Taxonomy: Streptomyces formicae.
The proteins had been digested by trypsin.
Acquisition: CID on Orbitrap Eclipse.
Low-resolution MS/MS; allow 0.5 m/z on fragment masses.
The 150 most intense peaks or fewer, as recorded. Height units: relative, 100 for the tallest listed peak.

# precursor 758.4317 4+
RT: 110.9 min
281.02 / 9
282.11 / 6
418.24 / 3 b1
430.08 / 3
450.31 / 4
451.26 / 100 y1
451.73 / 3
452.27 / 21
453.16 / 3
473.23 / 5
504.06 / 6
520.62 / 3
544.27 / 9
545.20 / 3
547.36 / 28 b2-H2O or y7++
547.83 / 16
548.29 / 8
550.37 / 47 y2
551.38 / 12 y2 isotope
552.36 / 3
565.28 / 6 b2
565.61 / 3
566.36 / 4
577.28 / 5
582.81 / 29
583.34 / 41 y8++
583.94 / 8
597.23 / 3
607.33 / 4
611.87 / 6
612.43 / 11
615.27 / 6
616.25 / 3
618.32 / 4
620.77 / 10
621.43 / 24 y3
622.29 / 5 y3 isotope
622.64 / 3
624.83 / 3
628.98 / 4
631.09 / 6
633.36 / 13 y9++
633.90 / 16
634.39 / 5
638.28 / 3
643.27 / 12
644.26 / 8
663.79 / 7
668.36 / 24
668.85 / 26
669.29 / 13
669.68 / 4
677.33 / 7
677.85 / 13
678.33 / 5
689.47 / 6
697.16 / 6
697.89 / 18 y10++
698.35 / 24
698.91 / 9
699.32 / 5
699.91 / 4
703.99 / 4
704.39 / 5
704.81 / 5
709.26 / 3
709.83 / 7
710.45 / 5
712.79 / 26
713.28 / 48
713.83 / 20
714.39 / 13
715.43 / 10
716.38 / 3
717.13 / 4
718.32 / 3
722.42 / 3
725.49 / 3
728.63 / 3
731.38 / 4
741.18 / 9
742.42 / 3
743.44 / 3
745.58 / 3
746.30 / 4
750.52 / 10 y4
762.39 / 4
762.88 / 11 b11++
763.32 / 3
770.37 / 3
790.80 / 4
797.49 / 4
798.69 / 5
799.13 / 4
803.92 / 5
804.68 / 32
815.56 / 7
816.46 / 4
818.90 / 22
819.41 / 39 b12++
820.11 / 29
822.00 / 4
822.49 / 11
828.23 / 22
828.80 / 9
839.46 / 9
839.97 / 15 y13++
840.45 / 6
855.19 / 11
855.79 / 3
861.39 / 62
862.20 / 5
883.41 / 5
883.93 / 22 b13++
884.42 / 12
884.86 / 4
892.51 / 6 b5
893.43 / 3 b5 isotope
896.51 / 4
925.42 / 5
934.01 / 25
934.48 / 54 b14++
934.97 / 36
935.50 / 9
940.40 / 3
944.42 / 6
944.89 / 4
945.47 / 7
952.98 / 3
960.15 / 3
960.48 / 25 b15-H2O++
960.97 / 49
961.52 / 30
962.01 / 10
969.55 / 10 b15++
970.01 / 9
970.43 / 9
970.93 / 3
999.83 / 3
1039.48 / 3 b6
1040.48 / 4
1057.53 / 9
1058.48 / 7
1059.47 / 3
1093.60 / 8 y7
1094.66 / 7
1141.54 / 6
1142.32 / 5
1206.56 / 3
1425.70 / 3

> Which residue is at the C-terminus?
K, lysine.

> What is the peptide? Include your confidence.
{"(tmtpro)-LFPTEFNSIAVIETAPFVEAVK(tmtpro)": "99%"}

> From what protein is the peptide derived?
Beta sliding clamp (KY5_4063, A0A291QBJ8), residues 250 to 271.